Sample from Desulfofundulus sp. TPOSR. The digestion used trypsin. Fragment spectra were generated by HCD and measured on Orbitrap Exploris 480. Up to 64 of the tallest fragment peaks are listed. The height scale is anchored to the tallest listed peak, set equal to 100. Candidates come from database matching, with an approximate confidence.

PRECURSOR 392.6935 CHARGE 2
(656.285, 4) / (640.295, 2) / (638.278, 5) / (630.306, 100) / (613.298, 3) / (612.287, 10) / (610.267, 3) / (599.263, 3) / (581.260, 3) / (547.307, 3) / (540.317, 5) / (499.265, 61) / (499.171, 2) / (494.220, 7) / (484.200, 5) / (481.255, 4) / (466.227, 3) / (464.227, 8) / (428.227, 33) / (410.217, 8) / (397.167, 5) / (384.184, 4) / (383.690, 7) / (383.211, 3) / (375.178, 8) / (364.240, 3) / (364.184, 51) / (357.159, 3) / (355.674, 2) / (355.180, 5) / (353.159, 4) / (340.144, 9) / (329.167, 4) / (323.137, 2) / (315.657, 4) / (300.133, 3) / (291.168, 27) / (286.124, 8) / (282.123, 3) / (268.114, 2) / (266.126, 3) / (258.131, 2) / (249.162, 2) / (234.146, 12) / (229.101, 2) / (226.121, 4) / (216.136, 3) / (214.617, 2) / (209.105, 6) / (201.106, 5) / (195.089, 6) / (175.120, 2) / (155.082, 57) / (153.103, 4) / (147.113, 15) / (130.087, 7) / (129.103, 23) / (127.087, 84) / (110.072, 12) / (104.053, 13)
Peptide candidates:
#1 GPMAHGSK | very high, 99%
PTMs: none
Precursor error: +3.4 ppm
Share of listed intensity explained: 88%
Fragment ions: 630.306: y6; 127.087: a2; 499.265: y5; 155.082: b2; 364.184: y7++; 428.227: y4; 291.168: y3; 129.103: y1-H2O; 147.113: y1; 104.053: imm. M; 110.072: imm. H; 234.146: y2; 340.144: MAH internal; 410.217: y4-H2O; 286.124: b3; 383.690: precursor-H2O++; 130.087: y1-NH3; 494.220: b5; 195.089: HG internal; 209.105: AH internal; 397.167: MAHG internal; 201.106: PM-CO internal; 355.180: y7-H2O++; 638.278: b7; 481.255: y5-H2O; 329.167: a4; 353.159: AHGS internal; 315.657: y6++; 384.184: precursor-NH3++; 357.159: b4; 282.123: HGS internal; 216.136: y2-H2O; 466.227: a5; 266.126: AHG internal; 229.101: PM internal; 214.617: y4++; 268.114: b3-H2O; 258.131: a3